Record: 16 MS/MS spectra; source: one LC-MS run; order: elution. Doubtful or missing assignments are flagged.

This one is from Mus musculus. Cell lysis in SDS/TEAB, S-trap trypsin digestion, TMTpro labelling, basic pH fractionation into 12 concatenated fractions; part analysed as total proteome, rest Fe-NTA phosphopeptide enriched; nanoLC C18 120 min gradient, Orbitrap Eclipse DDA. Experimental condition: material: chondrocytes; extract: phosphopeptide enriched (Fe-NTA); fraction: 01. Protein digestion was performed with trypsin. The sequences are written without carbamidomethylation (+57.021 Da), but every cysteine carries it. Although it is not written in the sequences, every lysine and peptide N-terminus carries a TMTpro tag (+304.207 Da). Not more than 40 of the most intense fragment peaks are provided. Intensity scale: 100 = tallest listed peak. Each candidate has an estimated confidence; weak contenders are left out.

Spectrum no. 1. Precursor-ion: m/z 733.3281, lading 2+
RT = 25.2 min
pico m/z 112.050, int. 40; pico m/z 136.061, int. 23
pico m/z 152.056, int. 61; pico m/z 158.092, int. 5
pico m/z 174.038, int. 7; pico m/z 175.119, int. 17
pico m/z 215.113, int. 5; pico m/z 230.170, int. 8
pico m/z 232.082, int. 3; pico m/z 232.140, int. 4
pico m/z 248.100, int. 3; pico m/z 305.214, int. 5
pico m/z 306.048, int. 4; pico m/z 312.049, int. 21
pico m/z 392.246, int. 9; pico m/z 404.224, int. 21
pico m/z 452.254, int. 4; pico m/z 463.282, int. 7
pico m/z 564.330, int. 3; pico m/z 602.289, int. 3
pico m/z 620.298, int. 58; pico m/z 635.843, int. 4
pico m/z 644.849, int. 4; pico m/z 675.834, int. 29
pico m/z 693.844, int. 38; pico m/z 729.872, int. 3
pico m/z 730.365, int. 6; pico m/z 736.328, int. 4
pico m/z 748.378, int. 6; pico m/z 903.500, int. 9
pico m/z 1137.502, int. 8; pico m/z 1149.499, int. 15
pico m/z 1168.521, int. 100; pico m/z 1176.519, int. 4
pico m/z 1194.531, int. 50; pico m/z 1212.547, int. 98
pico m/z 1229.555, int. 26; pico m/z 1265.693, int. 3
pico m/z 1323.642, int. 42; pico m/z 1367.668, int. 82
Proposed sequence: SATS(+79.97)DSEATGR, 98%
Peak annotations: y1 at 175.119; y2 at 232.140; y4 at 404.224; y6 at 620.298; b1 at 392.246; b2 at 463.282; b3 at 564.330; y1-NH3 at 158.092; y2-NH3 at 215.113; y6-H2O at 602.289; b5-H3PO4 at 748.378; cleaved tag at 305.214

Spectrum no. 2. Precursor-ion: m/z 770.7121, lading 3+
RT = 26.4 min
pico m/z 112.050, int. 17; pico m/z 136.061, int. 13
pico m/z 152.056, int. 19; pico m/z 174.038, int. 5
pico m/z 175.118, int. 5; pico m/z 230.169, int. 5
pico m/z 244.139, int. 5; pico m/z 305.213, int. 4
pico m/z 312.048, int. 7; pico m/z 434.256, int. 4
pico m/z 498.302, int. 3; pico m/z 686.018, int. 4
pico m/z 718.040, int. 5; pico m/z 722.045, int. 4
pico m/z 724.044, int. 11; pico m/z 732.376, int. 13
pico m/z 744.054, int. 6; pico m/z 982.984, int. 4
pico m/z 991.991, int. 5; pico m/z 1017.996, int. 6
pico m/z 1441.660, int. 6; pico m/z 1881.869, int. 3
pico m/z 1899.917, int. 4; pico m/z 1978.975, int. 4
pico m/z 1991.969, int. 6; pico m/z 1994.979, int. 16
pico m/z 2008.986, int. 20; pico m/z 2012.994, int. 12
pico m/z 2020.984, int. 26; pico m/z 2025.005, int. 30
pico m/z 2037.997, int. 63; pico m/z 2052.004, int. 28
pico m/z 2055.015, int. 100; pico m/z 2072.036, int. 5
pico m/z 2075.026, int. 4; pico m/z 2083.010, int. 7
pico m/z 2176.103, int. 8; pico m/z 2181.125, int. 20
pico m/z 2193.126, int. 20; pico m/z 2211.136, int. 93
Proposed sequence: EKEQNETEERSS(+79.97)R, 45% or EKEQNETEERS(+79.97)SR, 40% or EKEQNET(+79.97)EERSSR, 5%
Peak annotations (best match): y1 at 175.118; b1 at 434.256; b3^2 at 498.302; y2-H3PO4 at 244.139; b12-H3PO4 at 2037.997; cleaved tag at 305.213

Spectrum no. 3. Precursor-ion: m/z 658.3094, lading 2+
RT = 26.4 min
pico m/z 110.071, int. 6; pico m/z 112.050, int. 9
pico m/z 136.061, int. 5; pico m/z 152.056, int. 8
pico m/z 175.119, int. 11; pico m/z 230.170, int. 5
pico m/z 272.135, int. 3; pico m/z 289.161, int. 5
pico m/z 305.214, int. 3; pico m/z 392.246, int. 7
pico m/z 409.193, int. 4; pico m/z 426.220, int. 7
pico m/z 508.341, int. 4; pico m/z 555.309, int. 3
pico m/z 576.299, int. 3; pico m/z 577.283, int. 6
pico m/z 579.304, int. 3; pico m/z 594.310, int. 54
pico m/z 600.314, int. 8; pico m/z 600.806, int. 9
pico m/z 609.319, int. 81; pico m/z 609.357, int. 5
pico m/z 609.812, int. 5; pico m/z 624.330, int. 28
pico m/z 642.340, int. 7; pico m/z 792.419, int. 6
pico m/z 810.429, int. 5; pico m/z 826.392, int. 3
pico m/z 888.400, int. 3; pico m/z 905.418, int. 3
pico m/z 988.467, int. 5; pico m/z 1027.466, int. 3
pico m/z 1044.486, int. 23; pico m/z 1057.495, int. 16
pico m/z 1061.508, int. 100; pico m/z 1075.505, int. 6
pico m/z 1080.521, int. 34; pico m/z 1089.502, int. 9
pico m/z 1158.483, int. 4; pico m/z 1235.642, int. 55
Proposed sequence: SYS(+79.97)PAHNR, 99%
Peak annotations: y1 at 175.119; y2 at 289.161; y3 at 426.220; y5 at 594.310; b1 at 392.246; b2 at 555.309; y2-NH3 at 272.135; y3-NH3 at 409.193; y5-NH3 at 577.283; y7-H3PO4 at 826.392; b3-H3PO4 at 624.330; b5-H3PO4 at 792.419; precursor-H3PO4^2 at 609.319; imm. H at 110.071; cleaved tag at 305.214

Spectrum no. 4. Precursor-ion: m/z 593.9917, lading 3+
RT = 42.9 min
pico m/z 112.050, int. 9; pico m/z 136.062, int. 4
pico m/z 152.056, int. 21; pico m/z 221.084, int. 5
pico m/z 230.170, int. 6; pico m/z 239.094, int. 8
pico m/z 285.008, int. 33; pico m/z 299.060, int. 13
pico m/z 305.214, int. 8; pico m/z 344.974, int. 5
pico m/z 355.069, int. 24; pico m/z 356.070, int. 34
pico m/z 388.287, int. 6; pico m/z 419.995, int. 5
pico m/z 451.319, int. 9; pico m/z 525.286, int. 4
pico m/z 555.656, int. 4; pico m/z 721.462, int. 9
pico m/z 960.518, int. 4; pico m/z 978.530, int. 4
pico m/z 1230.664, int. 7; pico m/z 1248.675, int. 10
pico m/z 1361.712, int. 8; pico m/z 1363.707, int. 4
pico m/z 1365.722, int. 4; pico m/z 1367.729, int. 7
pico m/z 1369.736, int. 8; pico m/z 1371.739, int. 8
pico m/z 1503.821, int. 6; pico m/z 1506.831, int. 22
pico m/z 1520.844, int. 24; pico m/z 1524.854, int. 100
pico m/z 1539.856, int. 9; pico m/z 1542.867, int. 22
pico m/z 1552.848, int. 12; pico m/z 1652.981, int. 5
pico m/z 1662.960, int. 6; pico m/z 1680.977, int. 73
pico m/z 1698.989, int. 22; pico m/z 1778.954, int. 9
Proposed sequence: ANSTQSRLS(+79.97)K, 50%
Peak annotations: y1 at 451.319; b7^2 at 525.286; cleaved tag at 305.214

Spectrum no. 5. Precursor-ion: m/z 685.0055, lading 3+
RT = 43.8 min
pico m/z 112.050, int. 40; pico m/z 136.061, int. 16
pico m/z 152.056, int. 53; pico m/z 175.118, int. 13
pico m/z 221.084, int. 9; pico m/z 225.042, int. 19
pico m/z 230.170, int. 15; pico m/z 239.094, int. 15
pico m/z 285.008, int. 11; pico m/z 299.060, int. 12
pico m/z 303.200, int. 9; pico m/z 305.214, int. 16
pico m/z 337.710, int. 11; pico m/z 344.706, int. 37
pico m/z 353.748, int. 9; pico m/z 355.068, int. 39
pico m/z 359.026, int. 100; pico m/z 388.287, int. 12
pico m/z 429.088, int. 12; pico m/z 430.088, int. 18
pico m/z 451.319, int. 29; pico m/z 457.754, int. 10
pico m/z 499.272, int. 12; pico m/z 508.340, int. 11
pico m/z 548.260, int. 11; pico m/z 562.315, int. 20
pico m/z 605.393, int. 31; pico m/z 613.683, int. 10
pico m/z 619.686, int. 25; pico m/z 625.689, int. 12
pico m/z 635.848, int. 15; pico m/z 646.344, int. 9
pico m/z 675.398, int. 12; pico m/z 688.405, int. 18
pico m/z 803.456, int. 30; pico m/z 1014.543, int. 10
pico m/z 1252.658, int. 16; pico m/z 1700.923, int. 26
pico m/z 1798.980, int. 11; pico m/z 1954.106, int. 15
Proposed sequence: RSAS(+79.97)PET(+79.97)PASPGK, 90% or RSAS(+79.97)PETPAS(+79.97)PGK, 5%
Peak annotations (best match): y1 at 451.319; y2 at 508.340; y3 at 605.393; y3^2 at 303.200; y4-NH3 at 675.398; y4-H2O^2 at 337.710; b4-H3PO4 at 688.405; b4-H3PO4^2 at 344.706; b6-H3PO4^2 at 457.754; b7-H3PO4^2 at 548.260; cleaved tag at 305.214

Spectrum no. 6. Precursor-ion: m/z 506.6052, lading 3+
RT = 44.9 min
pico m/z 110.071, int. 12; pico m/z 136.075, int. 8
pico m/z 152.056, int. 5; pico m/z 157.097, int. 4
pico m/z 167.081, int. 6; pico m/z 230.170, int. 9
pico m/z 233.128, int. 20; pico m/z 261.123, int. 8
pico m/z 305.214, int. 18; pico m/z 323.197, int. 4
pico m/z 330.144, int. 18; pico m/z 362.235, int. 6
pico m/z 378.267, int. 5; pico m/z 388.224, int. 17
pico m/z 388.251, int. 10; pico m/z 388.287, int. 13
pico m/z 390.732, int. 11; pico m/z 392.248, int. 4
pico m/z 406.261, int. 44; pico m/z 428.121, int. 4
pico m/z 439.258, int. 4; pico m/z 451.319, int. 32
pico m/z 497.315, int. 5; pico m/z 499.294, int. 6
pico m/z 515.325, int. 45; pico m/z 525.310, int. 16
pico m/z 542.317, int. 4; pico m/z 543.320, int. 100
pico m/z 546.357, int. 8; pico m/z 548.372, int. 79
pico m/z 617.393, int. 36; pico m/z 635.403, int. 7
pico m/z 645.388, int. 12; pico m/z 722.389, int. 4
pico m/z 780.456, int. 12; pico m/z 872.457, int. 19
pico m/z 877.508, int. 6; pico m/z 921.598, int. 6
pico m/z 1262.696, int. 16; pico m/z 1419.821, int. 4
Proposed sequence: THPYS(+79.97)PK, 99%
Peak annotations: y1 at 451.319; y2 at 548.372; b1 at 406.261; b2 at 543.320; y3-H3PO4 at 617.393; y4-H3PO4 at 780.456; y4-H3PO4^2 at 390.732; y5-H3PO4 at 877.508; y5-H3PO4^2 at 439.258; b2-H2O at 525.310; b5-H3PO4 at 872.457; a1 at 378.267; a2 at 515.325; internal PY-CO at 233.128; internal PY at 261.123; internal PYS(+79.97) at 428.121; imm. H at 110.071; imm. Y at 136.075; cleaved tag at 305.214

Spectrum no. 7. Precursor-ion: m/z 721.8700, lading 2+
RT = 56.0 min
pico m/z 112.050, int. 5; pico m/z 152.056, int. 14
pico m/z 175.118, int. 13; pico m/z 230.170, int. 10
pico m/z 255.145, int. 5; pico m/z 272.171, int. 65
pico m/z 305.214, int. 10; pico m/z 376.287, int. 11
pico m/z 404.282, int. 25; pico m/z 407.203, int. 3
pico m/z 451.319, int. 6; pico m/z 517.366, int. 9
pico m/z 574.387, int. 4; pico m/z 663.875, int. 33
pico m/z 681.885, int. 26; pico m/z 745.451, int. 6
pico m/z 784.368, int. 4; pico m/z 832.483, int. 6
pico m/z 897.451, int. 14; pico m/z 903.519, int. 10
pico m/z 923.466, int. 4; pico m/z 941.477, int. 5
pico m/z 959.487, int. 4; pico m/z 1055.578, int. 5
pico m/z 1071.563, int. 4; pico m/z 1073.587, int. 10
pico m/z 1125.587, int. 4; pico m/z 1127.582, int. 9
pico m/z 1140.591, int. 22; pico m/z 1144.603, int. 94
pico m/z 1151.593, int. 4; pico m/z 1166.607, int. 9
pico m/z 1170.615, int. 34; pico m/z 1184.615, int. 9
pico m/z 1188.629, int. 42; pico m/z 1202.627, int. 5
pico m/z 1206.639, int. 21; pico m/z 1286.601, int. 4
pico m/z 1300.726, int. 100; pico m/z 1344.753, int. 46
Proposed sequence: VLGGNSATS(+79.97)PR, 98%
Peak annotations: y1 at 175.118; y2 at 272.171; b1 at 404.282; b2 at 517.366; b3 at 574.387; b5 at 745.451; b6 at 832.483; b7 at 903.519; y2-NH3 at 255.145; y10-H3PO4 at 941.477; b9-H3PO4 at 1073.587; a1 at 376.287; cleaved tag at 305.214

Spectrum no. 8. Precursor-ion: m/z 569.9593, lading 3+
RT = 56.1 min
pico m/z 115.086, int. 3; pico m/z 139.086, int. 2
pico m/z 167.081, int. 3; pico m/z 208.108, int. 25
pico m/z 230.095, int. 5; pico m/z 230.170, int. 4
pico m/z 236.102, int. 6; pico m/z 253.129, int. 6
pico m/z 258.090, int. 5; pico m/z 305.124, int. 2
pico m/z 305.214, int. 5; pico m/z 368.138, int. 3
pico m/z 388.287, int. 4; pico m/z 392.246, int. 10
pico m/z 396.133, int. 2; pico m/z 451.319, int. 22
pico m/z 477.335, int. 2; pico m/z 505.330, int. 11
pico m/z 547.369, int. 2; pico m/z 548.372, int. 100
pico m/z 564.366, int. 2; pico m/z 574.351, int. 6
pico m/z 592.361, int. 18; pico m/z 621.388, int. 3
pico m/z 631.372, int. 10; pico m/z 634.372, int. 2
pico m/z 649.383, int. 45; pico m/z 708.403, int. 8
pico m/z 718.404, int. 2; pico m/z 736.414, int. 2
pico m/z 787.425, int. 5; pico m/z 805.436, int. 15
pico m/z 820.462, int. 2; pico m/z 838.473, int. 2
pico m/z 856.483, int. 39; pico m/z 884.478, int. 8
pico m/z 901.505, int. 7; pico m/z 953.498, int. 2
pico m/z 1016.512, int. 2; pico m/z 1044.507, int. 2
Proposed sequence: SLSGSS(+79.97)PCPK, 99%
Peak annotations: y1 at 451.319; y2 at 548.372; y3 at 708.403; b1 at 392.246; b2 at 505.330; b3 at 592.361; b4 at 649.383; b5 at 736.414; b3-H2O at 574.351; b4-H2O at 631.372; b5-H2O at 718.404; b6-H3PO4 at 805.436; a2 at 477.335; a3 at 564.366; a4 at 621.388; internal PC-CO at 230.095; internal PC at 258.090; cleaved tag at 305.214

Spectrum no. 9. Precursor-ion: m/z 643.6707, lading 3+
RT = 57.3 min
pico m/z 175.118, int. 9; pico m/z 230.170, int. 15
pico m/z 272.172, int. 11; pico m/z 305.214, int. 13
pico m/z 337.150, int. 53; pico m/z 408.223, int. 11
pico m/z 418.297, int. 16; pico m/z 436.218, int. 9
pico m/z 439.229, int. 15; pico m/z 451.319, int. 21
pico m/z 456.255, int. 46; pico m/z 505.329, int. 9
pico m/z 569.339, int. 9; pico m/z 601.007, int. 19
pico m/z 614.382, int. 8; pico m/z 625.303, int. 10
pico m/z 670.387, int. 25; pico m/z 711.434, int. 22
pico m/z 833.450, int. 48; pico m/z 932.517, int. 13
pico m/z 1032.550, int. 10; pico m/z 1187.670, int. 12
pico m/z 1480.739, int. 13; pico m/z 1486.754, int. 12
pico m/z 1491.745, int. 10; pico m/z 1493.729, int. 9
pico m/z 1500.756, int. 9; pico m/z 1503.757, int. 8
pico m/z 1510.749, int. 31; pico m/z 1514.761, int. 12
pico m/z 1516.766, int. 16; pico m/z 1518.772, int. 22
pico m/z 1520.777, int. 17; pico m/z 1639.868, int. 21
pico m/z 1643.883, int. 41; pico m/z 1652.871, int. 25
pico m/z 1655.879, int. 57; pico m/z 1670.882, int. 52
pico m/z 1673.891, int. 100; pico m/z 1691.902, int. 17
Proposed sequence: LSS(+79.97)SSSREPYK, 40% or LSSS(+79.97)SSREPYK, 25% or LSSSS(+79.97)SREPYK, 15% or LSSSSS(+79.97)REPYK, 10%
Peak annotations (best match): y1 at 451.319; y2 at 614.382; y3 at 711.434; b1 at 418.297; b2 at 505.329; cleaved tag at 305.214

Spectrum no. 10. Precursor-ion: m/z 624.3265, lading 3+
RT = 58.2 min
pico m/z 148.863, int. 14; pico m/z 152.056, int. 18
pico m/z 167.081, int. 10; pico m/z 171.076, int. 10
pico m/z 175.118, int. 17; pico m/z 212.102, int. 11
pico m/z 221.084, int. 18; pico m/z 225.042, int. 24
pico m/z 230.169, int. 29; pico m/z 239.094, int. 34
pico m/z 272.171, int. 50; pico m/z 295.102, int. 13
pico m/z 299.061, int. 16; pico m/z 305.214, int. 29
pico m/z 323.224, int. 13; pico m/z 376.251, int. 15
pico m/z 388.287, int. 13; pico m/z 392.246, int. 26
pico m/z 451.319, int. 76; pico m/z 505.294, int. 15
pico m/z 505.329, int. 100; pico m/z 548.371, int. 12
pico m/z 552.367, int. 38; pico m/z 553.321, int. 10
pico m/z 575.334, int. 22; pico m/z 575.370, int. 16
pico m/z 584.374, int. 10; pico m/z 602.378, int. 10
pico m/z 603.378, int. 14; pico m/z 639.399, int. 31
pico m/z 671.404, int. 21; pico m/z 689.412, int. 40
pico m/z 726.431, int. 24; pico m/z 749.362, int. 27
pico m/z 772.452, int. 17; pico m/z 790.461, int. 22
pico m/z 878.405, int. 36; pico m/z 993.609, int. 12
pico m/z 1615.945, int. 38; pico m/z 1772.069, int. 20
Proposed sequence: SLPSTSS(+79.97)TSSTK, 50% or SLPSTS(+79.97)STSSTK, 30% or SLPSTSST(+79.97)SSTK, 15%
Peak annotations (best match): y1 at 451.319; y2 at 552.367; y3 at 639.399; y4 at 726.431; b1 at 392.246; b2 at 505.329; b3 at 602.378; b4 at 689.412; b5 at 790.461; b3-H2O at 584.374; b4-H2O at 671.404; b5-H2O at 772.452; cleaved tag at 305.214

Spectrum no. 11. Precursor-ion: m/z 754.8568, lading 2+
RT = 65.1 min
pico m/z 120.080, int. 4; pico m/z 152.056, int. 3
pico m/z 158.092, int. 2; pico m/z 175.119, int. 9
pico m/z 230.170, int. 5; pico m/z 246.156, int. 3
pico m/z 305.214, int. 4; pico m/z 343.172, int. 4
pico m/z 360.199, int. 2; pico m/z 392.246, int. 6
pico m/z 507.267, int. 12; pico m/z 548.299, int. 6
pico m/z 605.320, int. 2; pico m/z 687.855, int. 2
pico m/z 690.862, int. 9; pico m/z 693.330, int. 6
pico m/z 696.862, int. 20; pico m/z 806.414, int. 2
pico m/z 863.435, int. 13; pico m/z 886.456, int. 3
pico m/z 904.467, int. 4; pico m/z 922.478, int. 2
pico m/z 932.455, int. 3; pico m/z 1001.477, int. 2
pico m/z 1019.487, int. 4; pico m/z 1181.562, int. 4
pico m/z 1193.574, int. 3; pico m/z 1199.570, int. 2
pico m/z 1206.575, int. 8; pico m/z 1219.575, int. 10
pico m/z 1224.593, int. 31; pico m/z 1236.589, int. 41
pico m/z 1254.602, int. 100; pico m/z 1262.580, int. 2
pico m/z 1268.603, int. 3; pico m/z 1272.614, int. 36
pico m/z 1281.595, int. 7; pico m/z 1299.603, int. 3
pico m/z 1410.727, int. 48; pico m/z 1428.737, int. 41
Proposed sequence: SSS(+79.97)GLGEFNAR, 80% or SS(+79.97)SGLGEFNAR, 15%
Peak annotations (best match): y1 at 175.119; y2 at 246.156; y3 at 360.199; y4 at 507.267; y6 at 693.330; y7 at 806.414; y8 at 863.435; b1 at 392.246; y1-NH3 at 158.092; y3-NH3 at 343.172; y9-H3PO4 at 932.455; y10-H3PO4 at 1019.487; b3-H3PO4 at 548.299; b4-H3PO4 at 605.320; b7-H3PO4 at 904.467; imm. F at 120.080; cleaved tag at 305.214

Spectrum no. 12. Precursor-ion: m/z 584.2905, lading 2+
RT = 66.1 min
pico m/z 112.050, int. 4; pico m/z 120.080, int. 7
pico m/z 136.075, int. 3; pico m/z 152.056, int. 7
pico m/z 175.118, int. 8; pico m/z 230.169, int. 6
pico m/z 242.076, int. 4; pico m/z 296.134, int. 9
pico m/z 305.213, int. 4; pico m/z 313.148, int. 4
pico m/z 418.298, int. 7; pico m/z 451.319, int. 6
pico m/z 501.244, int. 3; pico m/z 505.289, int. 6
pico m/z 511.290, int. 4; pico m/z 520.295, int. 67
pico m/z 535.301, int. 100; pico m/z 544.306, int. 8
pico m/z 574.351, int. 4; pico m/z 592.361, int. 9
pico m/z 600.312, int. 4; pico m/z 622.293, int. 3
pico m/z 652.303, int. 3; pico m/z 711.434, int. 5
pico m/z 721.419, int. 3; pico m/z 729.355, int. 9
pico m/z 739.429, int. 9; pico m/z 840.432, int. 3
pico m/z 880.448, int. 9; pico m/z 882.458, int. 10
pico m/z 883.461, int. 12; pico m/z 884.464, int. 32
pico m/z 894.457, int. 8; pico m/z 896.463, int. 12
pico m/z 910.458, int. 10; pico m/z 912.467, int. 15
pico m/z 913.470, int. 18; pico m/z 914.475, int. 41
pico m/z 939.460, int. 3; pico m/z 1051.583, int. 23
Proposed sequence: LSSFSS(+79.97)R, 60% or LSSFS(+79.97)SR, 35%
Peak annotations (best match): y1 at 175.118; b1 at 418.298; b3 at 592.361; b4 at 739.429; y6-H3PO4 at 652.303; b3-H2O at 574.351; b4-H2O at 721.419; a4 at 711.434; precursor-H3PO4^2 at 535.301; imm. F at 120.080; cleaved tag at 305.213

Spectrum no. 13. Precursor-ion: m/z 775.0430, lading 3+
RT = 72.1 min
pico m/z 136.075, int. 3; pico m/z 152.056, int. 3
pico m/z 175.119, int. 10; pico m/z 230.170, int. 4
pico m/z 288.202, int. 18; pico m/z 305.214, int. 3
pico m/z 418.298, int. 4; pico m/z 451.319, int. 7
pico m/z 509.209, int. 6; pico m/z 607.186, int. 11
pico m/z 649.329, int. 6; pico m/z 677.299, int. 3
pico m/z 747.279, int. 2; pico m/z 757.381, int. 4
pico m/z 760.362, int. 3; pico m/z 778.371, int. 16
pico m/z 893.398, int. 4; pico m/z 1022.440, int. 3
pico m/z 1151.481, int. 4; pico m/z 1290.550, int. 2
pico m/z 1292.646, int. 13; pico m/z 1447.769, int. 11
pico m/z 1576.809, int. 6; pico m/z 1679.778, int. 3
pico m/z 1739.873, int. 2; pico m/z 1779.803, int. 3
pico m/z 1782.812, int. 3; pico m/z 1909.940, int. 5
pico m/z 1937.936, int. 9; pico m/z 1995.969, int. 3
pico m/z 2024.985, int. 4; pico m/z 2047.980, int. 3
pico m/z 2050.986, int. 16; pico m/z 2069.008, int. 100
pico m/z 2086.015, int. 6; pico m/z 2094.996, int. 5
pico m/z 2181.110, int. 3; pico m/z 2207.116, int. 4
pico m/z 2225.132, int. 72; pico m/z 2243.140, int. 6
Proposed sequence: LQGTTIREEDEYS(+79.97)ELR, 99%
Peak annotations: y1 at 175.119; y2 at 288.202; b1 at 418.298; b10 at 1447.769; b11 at 1576.809; b12 at 1739.873; y5-H3PO4 at 649.329; y6-H3PO4 at 778.371; y7-H3PO4 at 893.398; y8-H3PO4 at 1022.440; y9-H3PO4 at 1151.481; y14-H3PO4 at 1679.778; b14-H3PO4 at 1937.936; imm. Y at 136.075; cleaved tag at 305.214

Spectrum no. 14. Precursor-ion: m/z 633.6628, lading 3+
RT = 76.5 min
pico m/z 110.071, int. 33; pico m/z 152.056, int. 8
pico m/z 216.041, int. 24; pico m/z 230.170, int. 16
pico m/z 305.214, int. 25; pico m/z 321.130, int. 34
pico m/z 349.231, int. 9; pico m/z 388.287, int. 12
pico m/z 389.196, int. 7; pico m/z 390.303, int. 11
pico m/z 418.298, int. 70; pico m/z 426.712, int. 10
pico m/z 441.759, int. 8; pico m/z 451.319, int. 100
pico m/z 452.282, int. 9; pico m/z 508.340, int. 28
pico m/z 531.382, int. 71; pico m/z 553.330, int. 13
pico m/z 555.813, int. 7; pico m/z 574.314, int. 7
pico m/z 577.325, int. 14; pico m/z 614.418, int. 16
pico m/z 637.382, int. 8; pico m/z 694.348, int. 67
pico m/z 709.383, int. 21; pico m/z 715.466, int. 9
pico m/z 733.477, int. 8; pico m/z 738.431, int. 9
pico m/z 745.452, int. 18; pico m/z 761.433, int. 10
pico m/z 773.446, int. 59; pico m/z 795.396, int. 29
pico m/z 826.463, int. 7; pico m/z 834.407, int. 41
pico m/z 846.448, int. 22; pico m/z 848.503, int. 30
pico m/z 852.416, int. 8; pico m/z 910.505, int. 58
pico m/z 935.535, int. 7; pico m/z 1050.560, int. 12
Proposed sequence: FTSS(+79.97)PGLSTEGK, 70% or FTS(+79.97)SPGLSTEGK, 20% or FTSSPGLS(+79.97)TEGK, 5%
Peak annotations (best match): y1 at 451.319; y2 at 508.340; y3 at 637.382; y4 at 738.431; b1 at 452.282; b2 at 553.330; b4-H3PO4 at 709.383; cleaved tag at 305.214

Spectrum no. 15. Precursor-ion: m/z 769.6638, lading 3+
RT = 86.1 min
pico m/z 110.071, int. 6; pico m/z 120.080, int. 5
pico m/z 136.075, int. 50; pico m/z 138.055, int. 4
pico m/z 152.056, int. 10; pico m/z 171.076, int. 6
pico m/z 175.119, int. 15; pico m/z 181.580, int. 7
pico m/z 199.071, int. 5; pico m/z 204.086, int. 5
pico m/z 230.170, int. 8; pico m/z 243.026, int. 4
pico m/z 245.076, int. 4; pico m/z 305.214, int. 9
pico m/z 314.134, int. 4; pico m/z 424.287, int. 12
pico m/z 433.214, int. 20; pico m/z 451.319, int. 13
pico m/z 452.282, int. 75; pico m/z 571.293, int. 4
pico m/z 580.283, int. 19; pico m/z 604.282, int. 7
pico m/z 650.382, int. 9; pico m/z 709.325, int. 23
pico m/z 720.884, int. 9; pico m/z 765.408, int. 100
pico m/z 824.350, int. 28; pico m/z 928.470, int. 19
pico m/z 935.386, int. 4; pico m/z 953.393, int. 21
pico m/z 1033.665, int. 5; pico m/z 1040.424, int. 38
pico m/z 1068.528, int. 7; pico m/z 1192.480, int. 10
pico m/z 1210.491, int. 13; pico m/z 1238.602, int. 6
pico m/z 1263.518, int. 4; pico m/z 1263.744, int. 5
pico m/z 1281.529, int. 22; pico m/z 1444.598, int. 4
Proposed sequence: FPTDYAS(+79.97)TSEDEFGSNR, 80% or FPTDYAST(+79.97)SEDEFGSNR, 15%
Peak annotations (best match): y1 at 175.119; y4 at 433.214; y5 at 580.283; y6 at 709.325; y7 at 824.350; y8 at 953.393; y9 at 1040.424; b1 at 452.282; b3 at 650.382; b4 at 765.408; b5 at 928.470; y8-H2O at 935.386; y11-H3PO4 at 1210.491; y12-H3PO4 at 1281.529; y13-H3PO4 at 1444.598; b7-H3PO4 at 1068.528; a1 at 424.287; internal ED at 245.076; internal PTD at 314.134; imm. F at 120.080; imm. Y at 136.075; cleaved tag at 305.214

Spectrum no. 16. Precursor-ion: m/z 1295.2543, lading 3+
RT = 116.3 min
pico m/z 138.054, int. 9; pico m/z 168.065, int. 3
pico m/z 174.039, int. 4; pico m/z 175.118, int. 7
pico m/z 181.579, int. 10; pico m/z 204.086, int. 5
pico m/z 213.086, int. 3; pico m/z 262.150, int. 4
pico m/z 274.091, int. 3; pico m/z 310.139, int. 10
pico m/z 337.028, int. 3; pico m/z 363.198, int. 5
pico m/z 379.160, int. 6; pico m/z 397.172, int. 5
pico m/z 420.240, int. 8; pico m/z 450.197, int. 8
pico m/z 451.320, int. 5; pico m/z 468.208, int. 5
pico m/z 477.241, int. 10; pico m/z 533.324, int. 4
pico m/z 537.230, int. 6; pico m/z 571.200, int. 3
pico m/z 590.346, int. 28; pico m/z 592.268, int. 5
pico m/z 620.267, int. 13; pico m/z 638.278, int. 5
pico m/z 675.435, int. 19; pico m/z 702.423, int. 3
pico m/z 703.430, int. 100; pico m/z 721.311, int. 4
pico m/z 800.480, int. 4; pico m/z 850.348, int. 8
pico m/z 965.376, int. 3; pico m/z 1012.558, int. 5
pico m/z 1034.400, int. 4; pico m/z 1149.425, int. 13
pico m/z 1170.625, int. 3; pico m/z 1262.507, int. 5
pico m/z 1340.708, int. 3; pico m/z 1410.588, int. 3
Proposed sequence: DLGLPPDSASTVLSSELESSSFIDS(+79.97)DEEDNTSR, 98%
Peak annotations: y1 at 175.118; y2 at 262.150; y3 at 363.198; y4 at 477.241; y5 at 592.268; y6 at 721.311; y7 at 850.348; y8 at 965.376; b1 at 420.240; b2 at 533.324; b3 at 590.346; b4 at 703.430; b5 at 800.480; b7 at 1012.558; b9 at 1170.625; y9-H3PO4 at 1034.400; y10-H3PO4 at 1149.425; y11-H3PO4 at 1262.507; b11-H2O at 1340.708; a4 at 675.435; internal PD at 213.086; internal PPD at 310.139; internal PPDS at 397.172; internal PPDSA at 468.208